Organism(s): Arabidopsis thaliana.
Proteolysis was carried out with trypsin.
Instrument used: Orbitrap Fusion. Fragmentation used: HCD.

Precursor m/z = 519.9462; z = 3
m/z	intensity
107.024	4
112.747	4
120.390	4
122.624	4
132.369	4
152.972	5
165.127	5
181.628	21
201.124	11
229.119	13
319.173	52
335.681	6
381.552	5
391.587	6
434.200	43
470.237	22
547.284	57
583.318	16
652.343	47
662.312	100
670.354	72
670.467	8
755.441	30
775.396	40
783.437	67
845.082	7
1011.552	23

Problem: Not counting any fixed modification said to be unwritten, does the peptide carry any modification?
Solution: No, nothing to report.

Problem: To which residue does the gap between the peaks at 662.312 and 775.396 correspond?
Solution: The gap equals 113.084 and corresponds to leucine or isoleucine (L/I), which has a residue mass of 113.084.

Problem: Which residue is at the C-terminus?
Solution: R = arginine.

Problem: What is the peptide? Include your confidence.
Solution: TRPDLSILDLDSGR (prob. 0.99)

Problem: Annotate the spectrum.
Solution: 662.312 [y6+], 670.354 [b6+], 783.437 [b7+], 547.284 [y5+], 319.173 [y3+], 652.343 [b6-H2O+], 434.200 [y4+], 775.396 [y7+], 755.441 [a7+], 1011.552 [b9+], 470.237 [b4+], 583.318 [b5+], 229.119 [int. DL], 201.124 [int. LS], 335.681 [b6++]

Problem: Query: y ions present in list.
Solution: y3, y4, y5, y6 and y7.

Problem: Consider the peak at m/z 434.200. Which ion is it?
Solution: m/z 434.200, ion y4+, the last 4 residues (DSGR), charge 1+.